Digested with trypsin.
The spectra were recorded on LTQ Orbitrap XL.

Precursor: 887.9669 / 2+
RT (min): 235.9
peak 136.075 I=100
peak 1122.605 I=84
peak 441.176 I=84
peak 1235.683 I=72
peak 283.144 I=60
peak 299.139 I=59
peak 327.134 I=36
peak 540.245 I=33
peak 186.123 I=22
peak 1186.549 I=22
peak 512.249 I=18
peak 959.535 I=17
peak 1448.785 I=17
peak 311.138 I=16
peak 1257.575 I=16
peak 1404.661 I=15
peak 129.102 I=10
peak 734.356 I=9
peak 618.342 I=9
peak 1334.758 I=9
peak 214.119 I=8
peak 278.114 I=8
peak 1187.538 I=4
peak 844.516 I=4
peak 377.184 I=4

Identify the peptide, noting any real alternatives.
YYNVIYDIIEDVKK
Reliability: firm
Could also be: none close

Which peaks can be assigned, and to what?
618.342 y5 | 844.516 y7 +II | 959.535 y8 +D | 1122.605 y9 +Y | 1235.683 y10 +I | 1334.758 y11 +V | 1448.785 y12 +N | 327.134 b2 +YY | 441.176 b3 +N | 540.245 b4 +V | 129.102 y1-H2O | 299.139 a2 | 512.249 a4 | 186.123 internal-NV-CO | 214.119 internal-NV | 278.114 internal-YN | 377.184 internal-YNV | 136.075 imm(Y)

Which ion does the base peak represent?
m/z 136.075 corresponds to imm(Y), i.e. the immonium ion of tyrosine.